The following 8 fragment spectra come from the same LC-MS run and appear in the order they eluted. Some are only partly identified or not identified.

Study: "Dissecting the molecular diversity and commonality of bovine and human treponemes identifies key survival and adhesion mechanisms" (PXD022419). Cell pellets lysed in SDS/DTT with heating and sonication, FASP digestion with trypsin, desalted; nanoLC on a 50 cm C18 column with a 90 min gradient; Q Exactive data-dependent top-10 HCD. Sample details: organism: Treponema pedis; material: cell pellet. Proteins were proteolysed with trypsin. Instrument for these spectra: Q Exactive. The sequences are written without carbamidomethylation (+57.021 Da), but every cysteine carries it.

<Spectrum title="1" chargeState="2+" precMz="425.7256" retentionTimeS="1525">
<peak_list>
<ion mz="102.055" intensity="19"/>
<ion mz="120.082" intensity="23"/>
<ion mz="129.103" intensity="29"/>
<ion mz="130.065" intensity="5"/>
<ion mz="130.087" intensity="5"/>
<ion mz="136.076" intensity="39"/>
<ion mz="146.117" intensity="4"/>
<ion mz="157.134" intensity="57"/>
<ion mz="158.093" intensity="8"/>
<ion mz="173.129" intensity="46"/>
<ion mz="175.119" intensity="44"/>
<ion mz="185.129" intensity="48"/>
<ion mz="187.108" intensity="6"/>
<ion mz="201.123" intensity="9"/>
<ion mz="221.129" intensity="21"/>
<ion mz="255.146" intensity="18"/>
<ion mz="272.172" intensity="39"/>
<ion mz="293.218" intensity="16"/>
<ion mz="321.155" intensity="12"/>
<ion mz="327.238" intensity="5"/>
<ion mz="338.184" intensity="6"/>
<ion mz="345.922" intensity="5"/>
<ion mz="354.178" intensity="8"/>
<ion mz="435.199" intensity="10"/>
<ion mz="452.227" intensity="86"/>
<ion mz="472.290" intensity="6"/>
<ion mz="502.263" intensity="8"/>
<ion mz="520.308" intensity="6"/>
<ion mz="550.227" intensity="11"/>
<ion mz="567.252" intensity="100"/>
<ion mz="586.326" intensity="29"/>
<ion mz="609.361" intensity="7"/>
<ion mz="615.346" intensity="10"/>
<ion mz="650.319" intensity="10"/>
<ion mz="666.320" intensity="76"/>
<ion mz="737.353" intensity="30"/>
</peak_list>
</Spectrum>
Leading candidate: LAVN(deam)NYR
Match confidence: 99%
PTMs: deamidation on N4 | Molecular formula: C37H59N11O12 | Backbone bonds with an ion: 6 of 6 | Protein match: Phosphatase/nucleotidase (TPE_0660, S6A320) | Position in protein: 530-536
Peak assignments: [(136.076, "imm Y"), (157.134, "a(2)"), (158.093, "y(1)-NH3"), (175.119, "y(1)"), (185.129, "b(2)"), (321.155, "y(2)-NH3"), (338.184, "y(2)"), (435.199, "y(3)-NH3"), (452.227, "y(3)"), (550.227, "y(4)-NH3"), (567.252, "y(4)"), (666.320, "y(5)"), (737.353, "y(6)")]

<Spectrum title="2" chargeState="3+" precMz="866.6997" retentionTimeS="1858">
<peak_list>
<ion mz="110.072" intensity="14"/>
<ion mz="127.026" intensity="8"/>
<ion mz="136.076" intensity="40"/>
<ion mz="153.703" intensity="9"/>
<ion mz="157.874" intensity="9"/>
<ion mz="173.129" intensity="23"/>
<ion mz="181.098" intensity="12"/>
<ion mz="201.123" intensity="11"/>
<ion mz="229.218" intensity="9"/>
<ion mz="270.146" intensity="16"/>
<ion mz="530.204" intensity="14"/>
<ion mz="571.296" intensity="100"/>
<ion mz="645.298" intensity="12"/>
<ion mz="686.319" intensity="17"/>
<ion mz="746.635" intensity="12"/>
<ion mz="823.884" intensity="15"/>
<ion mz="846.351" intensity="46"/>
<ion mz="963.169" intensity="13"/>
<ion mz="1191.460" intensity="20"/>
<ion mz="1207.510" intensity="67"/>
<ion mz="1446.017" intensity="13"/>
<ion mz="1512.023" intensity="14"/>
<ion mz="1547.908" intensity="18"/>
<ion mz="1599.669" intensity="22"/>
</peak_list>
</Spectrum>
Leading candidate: LSSADSETAHGGYDPTYCN(deam)ANPNR
Match confidence: 85%
Close rivals: anything else 15%
PTMs: deamidation on N19 | Molecular formula: C106H156N32O43S | Backbone bonds with an ion: 6 of 23 | Protein match: Glycine reductase complex selenoprotein GrdB2 (TPE_2133, S5ZPS2) | Position in protein: 264-287
Peak assignments: [(110.072, "imm H"), (136.076, "imm Y"), (173.129, "a(2)"), (201.123, "b(2)"), (270.146, "b(3)-H2O"), (571.296, "y(5)"), (686.319, "y(6)"), (846.351, "y(7)"), (1207.510, "y(10)"), (1599.669, "y(14)")]

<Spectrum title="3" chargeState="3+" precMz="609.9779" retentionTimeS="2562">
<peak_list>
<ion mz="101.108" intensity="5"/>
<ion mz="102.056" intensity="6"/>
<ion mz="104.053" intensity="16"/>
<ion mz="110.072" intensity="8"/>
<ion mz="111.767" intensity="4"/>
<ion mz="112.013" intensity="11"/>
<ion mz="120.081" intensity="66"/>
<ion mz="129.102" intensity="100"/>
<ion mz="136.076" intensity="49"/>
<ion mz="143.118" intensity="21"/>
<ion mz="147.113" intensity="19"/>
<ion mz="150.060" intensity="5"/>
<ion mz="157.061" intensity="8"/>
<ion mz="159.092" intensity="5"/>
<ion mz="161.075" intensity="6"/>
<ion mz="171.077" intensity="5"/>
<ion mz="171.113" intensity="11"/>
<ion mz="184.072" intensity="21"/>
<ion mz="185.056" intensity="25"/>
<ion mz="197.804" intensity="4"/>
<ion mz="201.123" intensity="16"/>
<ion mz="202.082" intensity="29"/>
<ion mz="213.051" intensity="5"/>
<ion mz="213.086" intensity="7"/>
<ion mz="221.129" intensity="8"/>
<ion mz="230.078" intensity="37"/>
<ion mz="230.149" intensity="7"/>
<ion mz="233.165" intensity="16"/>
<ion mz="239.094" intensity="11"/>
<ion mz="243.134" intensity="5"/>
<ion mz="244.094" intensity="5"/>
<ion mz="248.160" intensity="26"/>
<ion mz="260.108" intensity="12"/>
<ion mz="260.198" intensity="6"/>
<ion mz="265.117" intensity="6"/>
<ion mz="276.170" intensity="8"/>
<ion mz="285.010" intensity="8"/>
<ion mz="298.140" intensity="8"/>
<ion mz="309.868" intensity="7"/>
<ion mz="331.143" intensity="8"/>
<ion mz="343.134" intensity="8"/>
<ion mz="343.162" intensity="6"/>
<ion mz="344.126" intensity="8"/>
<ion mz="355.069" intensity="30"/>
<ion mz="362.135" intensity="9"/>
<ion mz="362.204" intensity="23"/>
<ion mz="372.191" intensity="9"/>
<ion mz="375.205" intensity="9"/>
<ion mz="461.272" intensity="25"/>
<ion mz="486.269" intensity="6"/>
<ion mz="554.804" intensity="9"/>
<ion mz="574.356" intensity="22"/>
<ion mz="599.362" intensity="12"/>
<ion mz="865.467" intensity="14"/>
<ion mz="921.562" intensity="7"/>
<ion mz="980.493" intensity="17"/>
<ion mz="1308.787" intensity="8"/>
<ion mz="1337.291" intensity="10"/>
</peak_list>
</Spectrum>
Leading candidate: NDIETFKN(deam)GAYLVNTK
Match confidence: 90%
PTMs: deamidation on N8 | Molecular formula: C81H126N20O28 | Backbone bonds with an ion: 8 of 15 | Protein match: NADH oxidase (TPE_0842, S5ZYX1) | Position in protein: 265-280
Peak assignments: [(101.108, "imm K"), (102.056, "imm E"), (120.081, "imm F"), (129.102, "y(1)-H2O"), (136.076, "imm Y"), (147.113, "y(1)"), (202.082, "a(2)"), (213.051, "b(2)-NH3"), (230.078, "b(2)"), (230.149, "y(2)-H2O"), (243.134, "int. IE"), (244.094, "int. N(deam)GA"), (248.160, "y(2)"), (276.170, "int. FK"), (343.162, "b(3)"), (362.204, "y(3)"), (372.191, "int. KN(deam)GA"), (461.272, "y(4)"), (554.804, "y(10) 2+"), (574.356, "y(5)")]

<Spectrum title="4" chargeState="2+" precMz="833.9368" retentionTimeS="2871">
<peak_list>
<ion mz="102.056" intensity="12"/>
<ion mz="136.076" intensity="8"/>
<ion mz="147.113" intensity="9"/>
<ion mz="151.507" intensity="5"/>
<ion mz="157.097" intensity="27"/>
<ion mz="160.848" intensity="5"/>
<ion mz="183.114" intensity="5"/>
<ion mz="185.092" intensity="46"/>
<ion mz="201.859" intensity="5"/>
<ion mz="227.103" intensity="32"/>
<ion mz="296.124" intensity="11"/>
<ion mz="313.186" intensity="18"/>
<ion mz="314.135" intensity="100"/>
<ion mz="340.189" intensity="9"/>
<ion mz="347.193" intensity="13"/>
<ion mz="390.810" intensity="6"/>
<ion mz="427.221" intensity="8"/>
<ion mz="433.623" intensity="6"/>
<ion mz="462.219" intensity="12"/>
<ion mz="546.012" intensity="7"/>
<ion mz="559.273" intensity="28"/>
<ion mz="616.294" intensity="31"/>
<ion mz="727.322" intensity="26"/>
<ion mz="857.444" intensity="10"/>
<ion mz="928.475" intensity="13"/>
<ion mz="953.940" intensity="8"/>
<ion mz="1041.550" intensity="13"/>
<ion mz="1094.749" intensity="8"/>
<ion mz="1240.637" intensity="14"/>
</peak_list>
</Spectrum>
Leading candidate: SPEIAQLAIQGPN(deam)AEK
Match confidence: 99%
PTMs: deamidation on N13 | Molecular formula: C72H119N19O26 | Backbone bonds with an ion: 11 of 15 | Protein match: aminomethyltransferase (gcvT, S5ZVJ4) | Position in protein: 137-152
Peak assignments: [(102.056, "imm E"), (147.113, "y(1)"), (157.097, "a(2)"), (185.092, "b(2)"), (227.103, "int. PE"), (296.124, "b(3)-H2O"), (313.186, "int. IAQ"), (314.135, "b(3)"), (340.189, "int. PEI"), (347.193, "y(3)"), (427.221, "b(4)"), (462.219, "y(4)"), (559.273, "y(5)"), (616.294, "y(6)"), (727.322, "y(7)-NH3"), (857.444, "y(8)"), (928.475, "y(9)"), (1041.550, "y(10)")]

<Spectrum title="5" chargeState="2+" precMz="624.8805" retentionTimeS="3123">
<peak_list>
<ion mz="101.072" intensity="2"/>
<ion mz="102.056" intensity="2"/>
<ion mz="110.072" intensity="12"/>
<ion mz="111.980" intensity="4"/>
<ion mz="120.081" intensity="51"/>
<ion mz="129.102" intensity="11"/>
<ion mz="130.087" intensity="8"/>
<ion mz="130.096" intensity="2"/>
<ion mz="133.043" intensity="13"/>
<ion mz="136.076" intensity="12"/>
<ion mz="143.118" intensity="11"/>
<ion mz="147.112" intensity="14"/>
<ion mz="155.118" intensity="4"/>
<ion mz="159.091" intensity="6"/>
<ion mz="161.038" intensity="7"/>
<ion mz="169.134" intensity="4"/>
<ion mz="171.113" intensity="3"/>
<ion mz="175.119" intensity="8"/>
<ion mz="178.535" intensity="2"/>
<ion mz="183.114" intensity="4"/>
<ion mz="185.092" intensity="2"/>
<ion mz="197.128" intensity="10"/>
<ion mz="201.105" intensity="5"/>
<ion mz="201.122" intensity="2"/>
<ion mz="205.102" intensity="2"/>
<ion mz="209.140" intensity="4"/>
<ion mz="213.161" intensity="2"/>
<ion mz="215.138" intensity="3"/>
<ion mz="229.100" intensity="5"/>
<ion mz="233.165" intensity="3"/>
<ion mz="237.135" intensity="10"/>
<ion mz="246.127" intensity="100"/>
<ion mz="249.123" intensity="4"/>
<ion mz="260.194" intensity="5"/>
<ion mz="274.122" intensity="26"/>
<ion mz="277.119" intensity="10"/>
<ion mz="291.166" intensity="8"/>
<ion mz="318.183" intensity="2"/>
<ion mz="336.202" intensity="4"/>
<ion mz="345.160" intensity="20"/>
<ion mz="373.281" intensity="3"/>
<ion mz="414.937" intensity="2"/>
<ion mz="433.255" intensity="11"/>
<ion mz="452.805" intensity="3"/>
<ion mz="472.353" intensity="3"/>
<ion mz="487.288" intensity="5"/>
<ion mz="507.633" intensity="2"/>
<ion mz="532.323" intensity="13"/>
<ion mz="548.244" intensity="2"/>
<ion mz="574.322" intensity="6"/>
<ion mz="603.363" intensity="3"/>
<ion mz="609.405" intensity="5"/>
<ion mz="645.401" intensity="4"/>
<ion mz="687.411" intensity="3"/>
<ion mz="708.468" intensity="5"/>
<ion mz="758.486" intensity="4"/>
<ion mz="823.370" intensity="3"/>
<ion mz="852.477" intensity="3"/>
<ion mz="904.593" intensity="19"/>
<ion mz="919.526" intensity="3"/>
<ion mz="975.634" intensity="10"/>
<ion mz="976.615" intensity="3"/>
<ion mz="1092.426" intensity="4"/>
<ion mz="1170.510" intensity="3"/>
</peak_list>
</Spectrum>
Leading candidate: CLAPVVHVILK
Match confidence: 50%
Close rivals: CLAPVVHVLLK 50%
I/L variants: identical fragment masses.
Peak assignments (first sequence): [(110.072, "imm H"), (129.102, "y(1)-H2O"), (130.087, "y(1)-NH3"), (133.043, "a(1)"), (147.112, "y(1)"), (169.134, "int. PV-CO"), (197.128, "int. PV"), (209.140, "int. VH-CO"), (213.161, "int. VI"), (237.135, "int. VH"), (246.127, "a(2)"), (260.194, "y(2)"), (274.122, "b(2)"), (336.202, "int. VVH"), (345.160, "b(3)"), (373.281, "y(3)"), (433.255, "int. PVVH"), (452.805, "y(8) 2+"), (472.353, "y(4)"), (532.323, "int. PVVHV"), (609.405, "y(5)"), (708.468, "y(6)"), (904.593, "y(8)"), (975.634, "y(9)")]

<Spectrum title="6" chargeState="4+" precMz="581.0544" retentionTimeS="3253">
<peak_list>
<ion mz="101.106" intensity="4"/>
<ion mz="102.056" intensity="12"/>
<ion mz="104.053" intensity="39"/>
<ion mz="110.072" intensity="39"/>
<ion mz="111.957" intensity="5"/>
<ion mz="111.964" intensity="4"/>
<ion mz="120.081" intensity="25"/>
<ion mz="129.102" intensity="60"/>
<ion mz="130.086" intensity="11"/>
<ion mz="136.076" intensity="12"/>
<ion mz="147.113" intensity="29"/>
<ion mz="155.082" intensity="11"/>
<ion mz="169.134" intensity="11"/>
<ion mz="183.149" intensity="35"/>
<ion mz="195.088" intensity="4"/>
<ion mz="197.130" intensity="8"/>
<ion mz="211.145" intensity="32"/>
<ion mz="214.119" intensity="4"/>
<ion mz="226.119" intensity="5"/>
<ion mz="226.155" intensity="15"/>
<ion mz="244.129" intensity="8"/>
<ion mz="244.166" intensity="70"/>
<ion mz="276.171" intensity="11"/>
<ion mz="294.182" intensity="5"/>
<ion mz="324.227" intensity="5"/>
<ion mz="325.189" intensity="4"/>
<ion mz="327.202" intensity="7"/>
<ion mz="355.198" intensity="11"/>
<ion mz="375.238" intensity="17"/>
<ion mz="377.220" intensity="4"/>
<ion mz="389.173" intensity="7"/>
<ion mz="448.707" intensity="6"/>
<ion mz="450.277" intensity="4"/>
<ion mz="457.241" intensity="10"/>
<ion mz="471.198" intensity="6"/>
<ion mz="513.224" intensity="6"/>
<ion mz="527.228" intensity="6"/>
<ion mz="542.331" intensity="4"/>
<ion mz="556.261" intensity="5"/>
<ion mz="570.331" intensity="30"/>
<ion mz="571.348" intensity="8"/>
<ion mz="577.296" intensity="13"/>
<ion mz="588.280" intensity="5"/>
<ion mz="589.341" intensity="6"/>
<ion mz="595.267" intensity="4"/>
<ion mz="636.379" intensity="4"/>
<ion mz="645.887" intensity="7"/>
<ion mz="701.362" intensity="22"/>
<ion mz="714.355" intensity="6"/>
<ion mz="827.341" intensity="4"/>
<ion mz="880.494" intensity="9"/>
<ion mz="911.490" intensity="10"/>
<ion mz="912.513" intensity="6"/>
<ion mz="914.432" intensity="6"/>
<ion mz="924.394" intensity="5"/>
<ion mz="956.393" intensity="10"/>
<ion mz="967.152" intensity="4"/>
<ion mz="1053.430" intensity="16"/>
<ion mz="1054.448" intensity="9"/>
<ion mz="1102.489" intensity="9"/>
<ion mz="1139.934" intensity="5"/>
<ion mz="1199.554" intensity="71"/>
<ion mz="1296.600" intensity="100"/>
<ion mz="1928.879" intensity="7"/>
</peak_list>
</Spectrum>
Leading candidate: DKVNIMPIIPPGMEAHGFEPK at M+1
Match confidence: 99%
PTMs: none | Molecular formula: C105H166N26O29S2 | Backbone bonds with an ion: 13 of 20 | Protein match: ABC transporter substrate-binding protein (TPE_1665, S5ZNJ6) | Position in protein: 51-71
Peak assignments: [(101.106, "imm K"), (102.056, "imm E"), (104.053, "imm M"), (110.072, "imm H"), (120.081, "imm F"), (129.102, "y(1)-H2O"), (130.086, "y(1)-NH3"), (147.113, "y(1)"), (155.082, "int. PG"), (183.149, "int. PI-CO"), (195.088, "int. HG"), (211.145, "int. PI"), (214.119, "int. VN"), (226.119, "b(2)-H2O"), (226.155, "y(2)-H2O"), (244.129, "b(2)"), (244.166, "y(2)"), (324.227, "int. PII"), (325.189, "b(3)-H2O"), (327.202, "int. VNI"), (355.198, "y(3)-H2O"), (457.241, "b(4)"), (471.198, "int. HGFE"), (542.331, "a(5)"), (570.331, "b(5)"), (577.296, "y(5)"), (701.362, "b(6)"), (714.355, "y(6)"), (911.490, "b(8)"), (914.432, "y(8)"), (1102.489, "y(10)"), (1199.554, "y(11)"), (1296.600, "y(12)")]

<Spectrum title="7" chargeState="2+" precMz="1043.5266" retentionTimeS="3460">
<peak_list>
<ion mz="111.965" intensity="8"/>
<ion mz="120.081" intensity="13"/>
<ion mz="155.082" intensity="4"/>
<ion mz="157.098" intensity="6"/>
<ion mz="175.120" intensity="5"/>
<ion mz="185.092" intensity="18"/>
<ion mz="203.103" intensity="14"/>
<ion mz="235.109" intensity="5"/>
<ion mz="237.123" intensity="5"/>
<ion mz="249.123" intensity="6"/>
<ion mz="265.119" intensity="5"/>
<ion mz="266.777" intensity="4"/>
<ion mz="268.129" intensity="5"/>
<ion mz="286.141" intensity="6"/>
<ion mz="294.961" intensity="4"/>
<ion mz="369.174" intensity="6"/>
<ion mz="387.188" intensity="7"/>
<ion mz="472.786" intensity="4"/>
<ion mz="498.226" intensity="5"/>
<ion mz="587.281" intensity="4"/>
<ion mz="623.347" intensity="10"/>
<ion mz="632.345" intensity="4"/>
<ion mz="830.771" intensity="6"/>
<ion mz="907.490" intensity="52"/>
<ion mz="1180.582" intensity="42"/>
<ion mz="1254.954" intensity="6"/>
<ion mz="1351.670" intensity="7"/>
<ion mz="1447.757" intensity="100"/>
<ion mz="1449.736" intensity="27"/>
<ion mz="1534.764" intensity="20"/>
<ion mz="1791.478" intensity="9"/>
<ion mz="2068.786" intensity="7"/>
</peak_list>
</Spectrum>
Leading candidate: TTTTFSPGLGTN(deam)GNISFITR
Match confidence: 90%
PTMs: deamidation on N12 | Molecular formula: C91H144N24O32 | Backbone bonds with an ion: 7 of 19 | Protein match: Uncharacterized protein (TPE_2797, S6A9B2) | Position in protein: 107-126
Peak assignments: [(120.081, "imm F"), (155.082, "int. PG"), (175.120, "y(1)"), (185.092, "b(2)-H2O"), (203.103, "b(2)"), (235.109, "int. FS"), (249.123, "int. TF"), (286.141, "b(3)-H2O"), (387.188, "b(4)-H2O"), (623.347, "y(5)"), (907.490, "y(8)"), (1180.582, "y(11)"), (1447.757, "y(14)"), (1534.764, "y(15)")]

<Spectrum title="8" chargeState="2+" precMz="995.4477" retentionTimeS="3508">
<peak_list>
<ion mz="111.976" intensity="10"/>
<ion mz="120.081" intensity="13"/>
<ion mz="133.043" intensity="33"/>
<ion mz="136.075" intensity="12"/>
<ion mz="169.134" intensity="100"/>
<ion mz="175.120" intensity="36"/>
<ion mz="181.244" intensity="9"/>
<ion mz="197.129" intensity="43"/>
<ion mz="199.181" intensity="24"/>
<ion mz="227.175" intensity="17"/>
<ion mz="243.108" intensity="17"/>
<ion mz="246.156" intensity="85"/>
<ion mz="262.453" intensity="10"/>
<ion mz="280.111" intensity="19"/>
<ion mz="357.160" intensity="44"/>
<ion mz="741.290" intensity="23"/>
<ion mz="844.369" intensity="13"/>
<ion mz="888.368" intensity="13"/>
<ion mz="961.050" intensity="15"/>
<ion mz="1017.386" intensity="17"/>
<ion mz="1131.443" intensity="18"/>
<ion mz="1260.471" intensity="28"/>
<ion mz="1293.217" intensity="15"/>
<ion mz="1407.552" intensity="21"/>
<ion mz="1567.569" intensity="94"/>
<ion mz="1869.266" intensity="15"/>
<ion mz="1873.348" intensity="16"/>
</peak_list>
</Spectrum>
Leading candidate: IIPVCFENEFYCGN(deam)AR
Match confidence: 99%
PTMs: deamidation on N14 | Molecular formula: C88H128N22O27S2 | Backbone bonds with an ion: 10 of 15 | Protein match: Uncharacterized protein (TPE_1347, S5ZML5) | Position in protein: 132-147
Peak assignments: [(120.081, "imm F"), (133.043, "imm C(cam)"), (136.075, "imm Y"), (169.134, "int. PV-CO"), (175.120, "y(1)"), (197.129, "int. PV"), (199.181, "a(2)"), (227.175, "b(2)"), (246.156, "y(2)"), (741.290, "y(6)"), (888.368, "y(7)"), (1017.386, "y(8)"), (1131.443, "y(9)"), (1260.471, "y(10)"), (1407.552, "y(11)"), (1567.569, "y(12)")]